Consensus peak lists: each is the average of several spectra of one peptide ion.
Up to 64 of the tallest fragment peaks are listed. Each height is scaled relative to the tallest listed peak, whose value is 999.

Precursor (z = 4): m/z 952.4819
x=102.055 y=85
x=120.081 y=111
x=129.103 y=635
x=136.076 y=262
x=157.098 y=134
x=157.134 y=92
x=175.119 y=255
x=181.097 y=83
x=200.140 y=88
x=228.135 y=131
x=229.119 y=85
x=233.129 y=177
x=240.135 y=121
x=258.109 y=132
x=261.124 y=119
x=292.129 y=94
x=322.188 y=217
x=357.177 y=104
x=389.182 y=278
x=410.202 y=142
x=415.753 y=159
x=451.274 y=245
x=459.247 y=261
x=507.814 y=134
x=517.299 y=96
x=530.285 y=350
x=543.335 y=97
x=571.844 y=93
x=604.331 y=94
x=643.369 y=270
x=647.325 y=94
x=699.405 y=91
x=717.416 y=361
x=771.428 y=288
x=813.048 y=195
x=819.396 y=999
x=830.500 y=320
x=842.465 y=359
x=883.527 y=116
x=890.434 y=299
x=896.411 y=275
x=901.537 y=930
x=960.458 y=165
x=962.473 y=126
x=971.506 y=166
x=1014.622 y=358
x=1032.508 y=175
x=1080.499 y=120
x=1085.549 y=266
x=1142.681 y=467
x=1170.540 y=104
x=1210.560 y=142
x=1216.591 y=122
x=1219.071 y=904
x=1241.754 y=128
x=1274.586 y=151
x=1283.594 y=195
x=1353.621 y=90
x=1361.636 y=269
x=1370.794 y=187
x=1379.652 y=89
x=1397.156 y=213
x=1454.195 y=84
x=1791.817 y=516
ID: KTSSLSILAIAGVEPYQEKPGEEYMNEAQLAHFR (prob. 0.99)
Mods: none
Elemental formula: C169H264N44O54S
Calculated monoisotopic mass: 3805.8985 Da
Matched intensity: 82%
Bond coverage: 24 of 33
Taxon: Escherichia coli
Order not shown by the fragments: K1-L5, Y16-E18, P20-E23
Ion assignments:
immonium E	102.055
immonium F	120.081
int GV-CO	129.103
immonium Y	136.076
int GV	157.098
y1+	175.119
int AGV	228.135
int VE	229.119
int PY-CO	233.129
int QE	258.109
int PY	261.124
int YQ	292.129
y2+	322.188
int AGVE	357.177
int PYQ	389.182
b8++	415.753
b9++	451.274
y3+	459.247
b10++	507.814
b5+	517.299
y4+	530.285
b11++	543.335
b12++	571.844
b6+	604.331
y5+	643.369
b7-H2O+	699.405
b7+	717.416
y6+	771.428
y20+++	813.048
b8+	830.500
y7+	842.465
b9-H2O+	883.527
y15++	896.411
b9+	901.537
y16++	960.458
y8+	971.506
b10+	1014.622
y18-NH3++	1080.499
y9+	1085.549
b12+	1142.681
y19++	1170.540
y20-NH3++	1210.560
y10+	1216.591
y20++	1219.071
b13+	1241.754
y21-H2O++	1274.586
y21++	1283.594
b14+	1370.794
y11+	1379.652
y24++	1397.156
y15+	1791.817

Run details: The origin of the sample is Escherichia coli. Fragmentation = HCD.